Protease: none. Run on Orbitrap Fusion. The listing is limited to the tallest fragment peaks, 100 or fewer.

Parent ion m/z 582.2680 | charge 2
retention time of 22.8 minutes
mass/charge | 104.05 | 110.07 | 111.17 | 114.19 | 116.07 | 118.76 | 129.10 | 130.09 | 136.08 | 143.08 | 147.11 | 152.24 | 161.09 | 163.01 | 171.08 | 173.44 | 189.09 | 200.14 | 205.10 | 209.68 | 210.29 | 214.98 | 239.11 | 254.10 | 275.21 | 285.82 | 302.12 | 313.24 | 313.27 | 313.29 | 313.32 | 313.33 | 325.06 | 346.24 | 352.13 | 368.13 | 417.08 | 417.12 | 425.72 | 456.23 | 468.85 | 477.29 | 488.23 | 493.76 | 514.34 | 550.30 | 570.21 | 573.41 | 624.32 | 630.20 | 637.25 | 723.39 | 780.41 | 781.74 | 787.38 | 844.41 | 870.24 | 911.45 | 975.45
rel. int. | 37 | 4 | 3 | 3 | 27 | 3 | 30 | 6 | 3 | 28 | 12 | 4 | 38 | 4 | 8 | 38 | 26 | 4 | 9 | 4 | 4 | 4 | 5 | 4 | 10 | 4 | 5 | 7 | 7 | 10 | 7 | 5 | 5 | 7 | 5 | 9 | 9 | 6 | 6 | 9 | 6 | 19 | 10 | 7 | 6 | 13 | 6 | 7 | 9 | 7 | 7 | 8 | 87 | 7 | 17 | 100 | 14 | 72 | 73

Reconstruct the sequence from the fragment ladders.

For the precursor at m/z 582.2680 in charge state 2+, the neutral mass is 1162.521 Da.

Reading the y ions from the C-terminus, with water plus a proton (19.018) as the start:
y1 147.11: +128.09 = K
y2 275.21: +128.10 = K
y3 346.24: +71.03 = A
y4 477.29: +131.05 = M
y5 624.32: +147.03 = M(+15.99)
y6 787.38: +163.06 = Y
y7 844.41: +57.03 = G
y8 975.45: +131.04 = M
End of the y ladder to MH+: 188.08 = a gap that could be G + M, or S + T

These singly charged ions give only part of the sequence: (188.08 Da)MGYM(+15.99)MAKK.

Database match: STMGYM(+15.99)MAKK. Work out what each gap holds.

188.08 = ST (calculated 188.080)
Whole peptide: calculated 1162.518 Da, measured 1162.521.

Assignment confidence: near certain, 98%
Fragment assignments: imm. M at 104.05; y_1-H2O at 129.10; y_1-NH3 at 130.09; imm. Y at 136.08; y_1 at 147.11; a_2 at 161.09; b_2-H2O at 171.08; b_2 at 189.09; int(AK) at 200.14; y_2 at 275.21; b_3-H2O at 302.12; y_3 at 346.24; int(MGY) at 352.13; int(GYM(+15.99)) at 368.13; y_8-CH4SO++ at 456.23; y_4 at 477.29; y_8++ at 488.23; y_5 at 624.32; y_6-CH4SO at 723.39; y_7-CH4SO at 780.41; y_6 at 787.38; y_7 at 844.41; y_8-CH4SO at 911.45; y_8 at 975.45